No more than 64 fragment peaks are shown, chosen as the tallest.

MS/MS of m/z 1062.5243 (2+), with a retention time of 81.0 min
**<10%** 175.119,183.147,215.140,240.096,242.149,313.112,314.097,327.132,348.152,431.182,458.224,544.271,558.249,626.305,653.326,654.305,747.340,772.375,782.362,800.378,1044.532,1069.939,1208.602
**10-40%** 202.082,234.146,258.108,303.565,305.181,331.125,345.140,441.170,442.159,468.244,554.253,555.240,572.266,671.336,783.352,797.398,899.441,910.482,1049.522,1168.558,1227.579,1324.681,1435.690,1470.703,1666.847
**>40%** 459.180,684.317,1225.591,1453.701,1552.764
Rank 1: NSEQIVEVGEELISEYASK
Assignment confidence: 0.99
Modified residues: none | Chemical formula: C91H146N22O36 | Calculated monoisotopic mass: 2123.0270 Da | Precursor error: +3.3 ppm | Share of listed intensity explained: 83% | Bonds covered: 14 of 18 | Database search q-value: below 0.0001 | Protein: ER membrane protein complex subunit 2 (EMC2, Q5E993) | Residues: 29-47 | Taxon: Bos taurus | Neutral mass: 2123.034 Da
What each peak is:
  202.08 b2+
  234.15 y2+
  240.10 int(EQ-H2O)
  242.15 int(QI)
  258.11 int(EQ)
  305.18 y3+
  313.11 b3-H2O+
  314.10 b3-NH3+
  327.13 int(SEQ-H2O)
  331.13 b3+
  345.14 int(SEQ)
  441.17 b4-H2O+
  442.16 b4-NH3+
  458.22 int(SEQI)
  459.18 b4+
  468.24 y4+
  544.27 a5+
  554.25 b5-H2O+
  555.24 b5-NH3+
  572.27 b5+
  653.33 b6-H2O+
  654.31 b6-NH3+
  671.34 b6+
  684.32 y6+
  782.36 b7-H2O+
  783.35 b7-NH3+
  797.40 y7+
  800.38 b7+
  899.44 b8+
  910.48 y8+
  1168.56 y10+
  1225.59 y11+
  1324.68 y12+
  1435.69 y13-H2O+
  1453.70 y13+
  1552.76 y14+

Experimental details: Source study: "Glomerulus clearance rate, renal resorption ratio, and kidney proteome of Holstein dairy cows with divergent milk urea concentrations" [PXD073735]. Organism(s): Bos taurus. Recorded for this sample: strain: German Holstein; material: kidney cortex and medulla; medium: total mixed ration, 15% crude protein. Proteins were cut into peptides with trypsin. Acquired on Q Exactive HF.